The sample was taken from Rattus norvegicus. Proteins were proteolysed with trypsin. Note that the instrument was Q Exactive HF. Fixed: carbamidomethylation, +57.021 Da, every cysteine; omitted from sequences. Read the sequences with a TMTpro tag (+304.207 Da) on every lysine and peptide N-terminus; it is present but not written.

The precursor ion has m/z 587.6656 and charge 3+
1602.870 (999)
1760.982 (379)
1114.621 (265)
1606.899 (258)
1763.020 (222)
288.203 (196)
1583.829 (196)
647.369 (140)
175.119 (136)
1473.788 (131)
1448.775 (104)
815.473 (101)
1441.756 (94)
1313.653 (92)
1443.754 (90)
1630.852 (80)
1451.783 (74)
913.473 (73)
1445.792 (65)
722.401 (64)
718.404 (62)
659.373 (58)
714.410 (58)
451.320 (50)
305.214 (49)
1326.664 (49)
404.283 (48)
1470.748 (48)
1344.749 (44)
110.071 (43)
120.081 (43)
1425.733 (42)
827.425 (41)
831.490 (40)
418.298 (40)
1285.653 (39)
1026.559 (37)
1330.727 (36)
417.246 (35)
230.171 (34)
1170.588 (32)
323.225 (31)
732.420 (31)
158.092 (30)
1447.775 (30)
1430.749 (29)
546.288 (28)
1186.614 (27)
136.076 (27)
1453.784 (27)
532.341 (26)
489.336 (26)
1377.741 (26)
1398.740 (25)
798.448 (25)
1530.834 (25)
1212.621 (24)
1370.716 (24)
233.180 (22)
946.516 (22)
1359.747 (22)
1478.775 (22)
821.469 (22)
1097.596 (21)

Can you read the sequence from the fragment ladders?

The precursor sits at m/z 587.6656 with charge 3+, so the neutral mass is 1759.975 Da.

y ladder as read from the C-terminus, with water plus a proton (19.018) as the base:
y1 175.119: +156.101 = R
y2 288.203: +113.084 = L/I
y3 417.246: +129.043 = E
y4 546.288: +129.042 = E
y5 659.373: +113.085 = L/I
y6 815.473: +156.100 = R
y ion 1114.621: +299.148 = a mass that would fit L/I + W
What is left from the last y ion to MH+: 646.36 = a gap, not read here

b ladder (N-terminus first), start = proton (1.007):
b1 418.298: +417.291 = L/I with the terminal +304.21
b2 532.341: +114.043 = N
b3 647.369: +115.028 = D
b4 718.404: +71.035 = A
b5 831.490: +113.086 = L/I
b6 946.516: +115.026 = D
b ion 1344.749: +398.233 = a gap, not read here
b ion 1473.788: +129.039 = E
Spacing between the final b ion and MH+ minus water: 269.18 = a mass that would fit L/I + R

The match is the peptide LNDALDRLEELR. Its calculated mass is 1759.975 Da. The mass differences alone cannot distinguish L from I.

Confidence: 99%
Peak assignments: 158.092 [y(1)-NH3+], 175.119 [y(1)+], 288.203 [y(2)+], 305.214 [intact tag], 417.246 [y(3)+], 418.298 [b(1)+], 532.341 [b(2)+], 546.288 [y(4)+], 647.369 [b(3)+], 659.373 [y(5)+], 718.404 [b(4)+], 798.448 [y(6)-NH3+], 815.473 [y(6)+], 831.490 [b(5)+], 913.473 [y(7)-NH3+], 946.516 [b(6)+], 1026.559 [y(8)-NH3+], 1097.596 [y(9)-NH3+], 1114.621 [y(9)+], 1212.621 [y(10)-NH3+], 1326.664 [y(11)-NH3+], 1344.749 [b(9)+], 1445.792 [a(10)+], 1473.788 [b(10)+], 1760.982 [precursor+]